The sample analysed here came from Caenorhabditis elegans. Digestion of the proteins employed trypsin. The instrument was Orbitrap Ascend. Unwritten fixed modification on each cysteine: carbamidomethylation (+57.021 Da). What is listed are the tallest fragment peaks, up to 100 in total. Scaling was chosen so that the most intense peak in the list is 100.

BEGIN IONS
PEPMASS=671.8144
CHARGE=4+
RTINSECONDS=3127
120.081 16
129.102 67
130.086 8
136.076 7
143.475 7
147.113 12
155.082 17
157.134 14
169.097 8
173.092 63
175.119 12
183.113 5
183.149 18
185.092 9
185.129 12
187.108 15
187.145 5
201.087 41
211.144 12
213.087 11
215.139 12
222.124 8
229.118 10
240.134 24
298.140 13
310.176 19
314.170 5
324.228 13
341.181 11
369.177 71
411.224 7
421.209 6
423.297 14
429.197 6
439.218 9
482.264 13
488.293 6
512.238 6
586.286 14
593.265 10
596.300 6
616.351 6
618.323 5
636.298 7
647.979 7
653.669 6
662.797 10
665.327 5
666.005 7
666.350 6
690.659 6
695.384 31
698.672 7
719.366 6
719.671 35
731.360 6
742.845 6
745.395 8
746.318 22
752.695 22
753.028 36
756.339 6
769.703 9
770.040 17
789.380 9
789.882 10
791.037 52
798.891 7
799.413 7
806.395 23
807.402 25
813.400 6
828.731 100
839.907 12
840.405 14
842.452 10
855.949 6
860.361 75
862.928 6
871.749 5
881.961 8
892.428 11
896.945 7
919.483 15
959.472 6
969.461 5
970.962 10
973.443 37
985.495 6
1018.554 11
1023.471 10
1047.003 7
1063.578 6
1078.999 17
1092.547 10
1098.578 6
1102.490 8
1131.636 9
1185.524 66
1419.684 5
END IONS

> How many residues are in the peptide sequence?
23 residues long.

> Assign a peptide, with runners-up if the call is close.
AELDVSESELKDMTIMM(+15.99)EQGQKR
Match confidence: highly likely
Alternative assignments: nothing close

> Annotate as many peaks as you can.
173.092 = a2; 175.119 = y1; 201.087 = b2; 314.170 = b3; 429.197 = b4; 488.293 = y4; 512.238 = y8^2; 616.351 = y5; 690.659 = y17^3; 719.671 = y18^3; 745.395 = y6; 752.695 = y19^3; 753.028 = y19^3 13C; 791.037 = y20^3; 828.731 = y21^3; 862.928 = y14^2; 871.749 = y22^3; 892.428 = y7; 959.472 = y8-64; 970.962 = y16^2; 1023.471 = y8; 1047.003 = y18-64^2; 1078.999 = y18^2

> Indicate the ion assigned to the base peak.
It is y21^3 at m/z 828.731: the last 21 residues (LDVSESELKDMTIMMEQGQKR), charge 3+.

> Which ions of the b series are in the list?
b2, b3 and b4.